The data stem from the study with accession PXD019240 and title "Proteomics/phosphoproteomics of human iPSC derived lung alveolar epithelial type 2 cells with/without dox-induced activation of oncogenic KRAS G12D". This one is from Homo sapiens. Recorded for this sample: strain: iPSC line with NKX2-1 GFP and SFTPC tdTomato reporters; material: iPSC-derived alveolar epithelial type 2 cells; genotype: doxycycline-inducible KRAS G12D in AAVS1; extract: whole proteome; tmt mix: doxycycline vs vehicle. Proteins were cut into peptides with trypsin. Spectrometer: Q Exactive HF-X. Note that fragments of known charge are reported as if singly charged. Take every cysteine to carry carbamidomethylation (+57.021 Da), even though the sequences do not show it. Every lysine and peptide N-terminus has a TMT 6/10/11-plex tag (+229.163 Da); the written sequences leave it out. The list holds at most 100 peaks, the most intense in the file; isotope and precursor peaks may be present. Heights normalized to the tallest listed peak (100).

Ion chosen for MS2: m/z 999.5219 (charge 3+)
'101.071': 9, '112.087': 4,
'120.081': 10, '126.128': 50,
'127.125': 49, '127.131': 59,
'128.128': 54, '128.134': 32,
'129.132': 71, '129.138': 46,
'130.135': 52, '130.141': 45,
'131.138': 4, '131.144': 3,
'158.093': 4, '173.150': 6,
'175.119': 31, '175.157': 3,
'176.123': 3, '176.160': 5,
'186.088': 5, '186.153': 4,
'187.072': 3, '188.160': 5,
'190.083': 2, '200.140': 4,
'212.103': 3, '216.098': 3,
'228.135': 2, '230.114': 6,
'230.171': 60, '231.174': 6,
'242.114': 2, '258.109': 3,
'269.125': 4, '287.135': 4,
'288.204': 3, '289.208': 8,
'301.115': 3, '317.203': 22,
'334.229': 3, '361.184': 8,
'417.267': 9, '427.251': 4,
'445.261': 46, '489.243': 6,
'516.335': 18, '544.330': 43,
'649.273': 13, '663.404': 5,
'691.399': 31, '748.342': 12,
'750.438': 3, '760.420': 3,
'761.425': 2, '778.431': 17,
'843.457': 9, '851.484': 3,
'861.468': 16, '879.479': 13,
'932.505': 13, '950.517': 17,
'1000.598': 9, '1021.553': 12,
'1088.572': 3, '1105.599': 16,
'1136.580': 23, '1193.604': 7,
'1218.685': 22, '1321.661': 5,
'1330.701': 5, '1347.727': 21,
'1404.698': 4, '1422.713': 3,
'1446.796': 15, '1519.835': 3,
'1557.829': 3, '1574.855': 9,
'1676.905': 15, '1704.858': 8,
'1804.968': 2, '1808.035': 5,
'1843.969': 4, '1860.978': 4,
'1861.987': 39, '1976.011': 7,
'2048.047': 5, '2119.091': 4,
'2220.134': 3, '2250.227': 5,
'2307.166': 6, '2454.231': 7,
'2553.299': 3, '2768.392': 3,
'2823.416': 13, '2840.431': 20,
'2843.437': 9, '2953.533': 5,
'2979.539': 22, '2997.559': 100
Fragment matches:
175.12 y(1) +R
361.18 y(3) +GE
489.24 y(4) +Q
649.27 y(5) +C
748.34 y(6) +V
1105.60 y(7) +K
1218.69 y(8) +I
1347.73 y(9) +E
1446.80 y(10) +V
1574.86 y(11) +Q
1860.98 y(14) +GQT
1976.01 y(15) +D
317.20 b(1) +S
445.26 b(2) +Q
544.33 b(3) +V
691.40 b(4) +F
778.43 b(5) +S
879.48 b(6) +T
950.52 b(7) +A
1021.55 b(8) +A
1136.58 b(9) +D
1193.60 b(10) +G
1321.66 b(11) +Q
1422.71 b(12) +T
158.09 y(1)-NH3
287.14 y(2)-NH3
1088.57 y(7)-NH3
1330.70 y(9)-NH3
1557.83 y(11)-NH3
1843.97 y(14)-NH3
427.25 b(2)-H2O
760.42 b(5)-H2O
861.47 b(6)-H2O
932.51 b(7)-H2O
1404.70 b(12)-H2O
289.21 a(1)
417.27 a(2)
516.34 a(3)
663.40 a(4)
750.44 a(5)
851.48 a(6)
186.09 int. GQ
187.07 int. AD
200.14 int. QV-CO
212.10 int. QT-H2O
228.14 int. QV
230.11 int. QT
258.11 int. AAD
301.12 int. DGQ
101.07 imm(Q)
112.09 imm(R-NH3)
120.08 imm(F)
230.17 whole tag
126.13 reporter
127.13 reporter
127.13 reporter
128.13 reporter
128.13 reporter
129.13 reporter
129.14 reporter
130.14 reporter
130.14 reporter
131.14 reporter
131.14 reporter
176.12 y(1)+i
231.17 whole tag+i
761.43 b(5)-H2O+i
Best candidate: SQVFSTAADGQTQVEIKVCQGER - 99%
Formula: C121[13C]8H212N34[15N]2O43S
Theoretical neutral mass: 2995.5439 Da
Error: -0.0 ppm
Explained intensity: 77%
Backbone bonds with an ion: 21 of 22
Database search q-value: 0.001
Protein match: Stress-70 protein, mitochondrial (HSPA9, P38646)
Protein positions: 469-491